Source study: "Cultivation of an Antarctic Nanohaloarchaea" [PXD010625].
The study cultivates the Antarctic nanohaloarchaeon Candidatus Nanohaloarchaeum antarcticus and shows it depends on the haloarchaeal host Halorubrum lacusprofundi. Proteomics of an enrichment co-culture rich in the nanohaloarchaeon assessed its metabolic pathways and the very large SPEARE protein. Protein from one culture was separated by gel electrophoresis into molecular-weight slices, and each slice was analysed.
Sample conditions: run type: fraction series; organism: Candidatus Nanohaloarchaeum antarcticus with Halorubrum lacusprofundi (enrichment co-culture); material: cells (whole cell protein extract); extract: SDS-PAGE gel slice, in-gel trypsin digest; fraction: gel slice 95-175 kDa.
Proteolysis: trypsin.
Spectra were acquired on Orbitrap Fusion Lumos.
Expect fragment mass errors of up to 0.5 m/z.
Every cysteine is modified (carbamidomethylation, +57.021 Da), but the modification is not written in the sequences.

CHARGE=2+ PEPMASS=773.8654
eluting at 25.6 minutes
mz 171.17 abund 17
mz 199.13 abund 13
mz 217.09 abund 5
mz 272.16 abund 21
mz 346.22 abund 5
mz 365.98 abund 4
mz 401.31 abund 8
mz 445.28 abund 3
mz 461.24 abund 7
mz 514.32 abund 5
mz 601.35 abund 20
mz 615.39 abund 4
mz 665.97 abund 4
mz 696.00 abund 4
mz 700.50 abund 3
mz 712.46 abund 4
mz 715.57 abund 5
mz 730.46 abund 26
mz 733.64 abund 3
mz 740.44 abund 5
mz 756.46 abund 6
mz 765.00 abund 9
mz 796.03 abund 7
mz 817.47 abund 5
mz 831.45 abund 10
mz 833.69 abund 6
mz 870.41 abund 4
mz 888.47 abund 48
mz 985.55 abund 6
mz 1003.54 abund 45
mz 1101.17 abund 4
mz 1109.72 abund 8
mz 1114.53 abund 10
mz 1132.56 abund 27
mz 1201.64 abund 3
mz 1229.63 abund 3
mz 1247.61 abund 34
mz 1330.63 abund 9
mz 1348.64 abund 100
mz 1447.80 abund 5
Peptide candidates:
- VVTDEDGTESIEPR (almost certain, 99%)
Mods: none; Calculated mass: 1545.7158 Da; Mass error: +0.3 ppm; Backbone bonds with an ion: 11 of 13; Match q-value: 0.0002; Precursor neutral mass: 1545.716 Da; Residues the ladder does not order: E12-R14
Identified fragments: y3 401.31; y4 514.32; y5 601.35; y6 730.46; y7 831.45; y8 888.47; y9 1003.54; y10 1132.56; y11 1247.61; y12 1348.64; y13 1447.80; b2 199.13; b8 817.47; y6-18 712.46; y8-18 870.41; y9-18 985.55; y10-18 1114.53; y11-18 1229.63; y11-18^2 615.39; y12-18 1330.63; y12-18^2 665.97; y13-18^2 715.57; a2 171.17; y2 or a3 272.16; parent-18^2 765.00